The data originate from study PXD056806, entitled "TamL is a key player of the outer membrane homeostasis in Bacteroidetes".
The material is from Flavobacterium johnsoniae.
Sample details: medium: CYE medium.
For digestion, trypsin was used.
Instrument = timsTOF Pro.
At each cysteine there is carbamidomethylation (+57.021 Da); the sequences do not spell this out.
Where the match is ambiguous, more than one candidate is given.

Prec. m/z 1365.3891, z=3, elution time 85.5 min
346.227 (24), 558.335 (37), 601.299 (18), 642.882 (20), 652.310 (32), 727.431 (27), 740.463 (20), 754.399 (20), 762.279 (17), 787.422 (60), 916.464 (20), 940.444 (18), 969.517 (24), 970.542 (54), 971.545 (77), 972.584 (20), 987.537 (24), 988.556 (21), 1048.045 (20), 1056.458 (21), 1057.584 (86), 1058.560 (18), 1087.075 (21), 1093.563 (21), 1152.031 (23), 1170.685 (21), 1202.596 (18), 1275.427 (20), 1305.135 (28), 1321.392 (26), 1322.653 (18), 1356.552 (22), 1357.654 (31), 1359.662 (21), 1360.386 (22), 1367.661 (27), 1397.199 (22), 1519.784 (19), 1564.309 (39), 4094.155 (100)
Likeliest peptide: TTDVTGVISLPAGVEMVMPGDNLTIEVALLSPIAMNVGLR
How sure: 0.60
Fragment assignments:
346.227 24 ?
558.335 37 y5
601.299 18 ?
642.882 20 ?
652.310 32 ?
727.431 27 y14(2+)
740.463 20 ?
754.399 20 ?
762.279 17 ?
787.422 60 b8
916.464 20 ?
940.444 18 ?
969.517 24 b10-H2O
970.542 54 y9
971.545 77 ?
972.584 20 ?
987.537 24 b10
988.556 21 ?
1048.045 20 ?
1056.458 21 ?
1057.584 86 y10
1058.560 18 ?
1087.075 21 ?
1093.563 21 ?
1152.031 23 ?
1170.685 21 y11
1202.596 18 ?
1275.427 20 ?
1305.135 28 ?
1321.392 26 ?
1322.653 18 ?
1356.552 22 ?
1357.654 31 ?
1359.662 21 ?
1360.386 22 ?
1367.661 27 ?
1397.199 22 ?
1519.784 19 ?
1564.309 39 ?
4094.155 100 prec